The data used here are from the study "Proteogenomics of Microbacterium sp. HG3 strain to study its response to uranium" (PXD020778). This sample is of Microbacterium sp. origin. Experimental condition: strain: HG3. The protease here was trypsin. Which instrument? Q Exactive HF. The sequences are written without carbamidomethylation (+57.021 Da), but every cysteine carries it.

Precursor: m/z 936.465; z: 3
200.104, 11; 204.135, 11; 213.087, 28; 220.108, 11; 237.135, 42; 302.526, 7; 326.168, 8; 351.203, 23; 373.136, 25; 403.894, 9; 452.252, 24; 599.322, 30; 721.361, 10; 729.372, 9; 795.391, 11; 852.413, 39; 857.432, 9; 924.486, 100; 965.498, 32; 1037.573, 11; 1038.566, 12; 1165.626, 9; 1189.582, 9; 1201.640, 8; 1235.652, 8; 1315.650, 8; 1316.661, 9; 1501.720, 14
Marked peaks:
y8 924.49
b2 237.14
b8 852.41
b9 965.50
y5 599.32
PD internal 213.09
AGED internal 373.14
y4 452.25
y3 351.20
y13 1501.72
y2 204.14
y9 1037.57
QA internal 200.10
b7 795.39
PDIFTF internal 721.36
y11 13C 1316.66
y11 1315.65
b12 1235.65
Leading candidate: VHPAGFWGLQAAAGEDYLPDIFTFGK
How sure: near certain
Chemical formula: C134H187N31O36
Explained intensity: 83%
Precursor neutral mass: 2806.373 Da